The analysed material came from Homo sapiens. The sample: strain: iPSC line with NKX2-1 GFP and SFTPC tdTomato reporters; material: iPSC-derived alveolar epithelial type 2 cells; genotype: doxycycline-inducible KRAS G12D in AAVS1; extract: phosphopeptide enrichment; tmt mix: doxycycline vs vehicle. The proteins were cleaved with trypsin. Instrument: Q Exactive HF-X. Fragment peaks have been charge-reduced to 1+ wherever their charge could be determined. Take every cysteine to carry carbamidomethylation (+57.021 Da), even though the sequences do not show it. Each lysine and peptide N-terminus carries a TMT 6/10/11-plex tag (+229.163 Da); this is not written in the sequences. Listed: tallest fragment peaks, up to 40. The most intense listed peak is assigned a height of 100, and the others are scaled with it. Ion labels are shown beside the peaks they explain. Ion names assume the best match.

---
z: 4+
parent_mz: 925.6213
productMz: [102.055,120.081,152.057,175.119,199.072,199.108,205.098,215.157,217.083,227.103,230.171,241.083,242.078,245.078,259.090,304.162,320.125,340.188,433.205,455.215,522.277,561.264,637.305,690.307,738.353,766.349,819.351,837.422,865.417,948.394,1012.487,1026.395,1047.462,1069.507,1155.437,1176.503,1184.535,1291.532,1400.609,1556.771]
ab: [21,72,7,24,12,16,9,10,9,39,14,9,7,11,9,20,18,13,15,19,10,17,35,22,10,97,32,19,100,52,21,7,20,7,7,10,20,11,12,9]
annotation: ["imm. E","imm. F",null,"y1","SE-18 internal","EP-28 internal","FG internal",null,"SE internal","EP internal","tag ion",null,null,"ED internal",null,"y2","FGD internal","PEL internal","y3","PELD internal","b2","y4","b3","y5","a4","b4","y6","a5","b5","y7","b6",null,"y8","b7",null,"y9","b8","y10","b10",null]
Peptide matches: {"YEDEVFGDSEPELDEES(ph)EDEVEEEQEER": "good, 90%", "YEDEVFGDS(ph)EPELDEESEDEVEEEQEER": "speculative, 5%"}
The doubt is over which residue is modified.
Molecular formula: C147[13C]4H221N33[15N]O72P
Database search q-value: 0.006
Order taken from the database: Y1-E2, S9-E10, P11-E18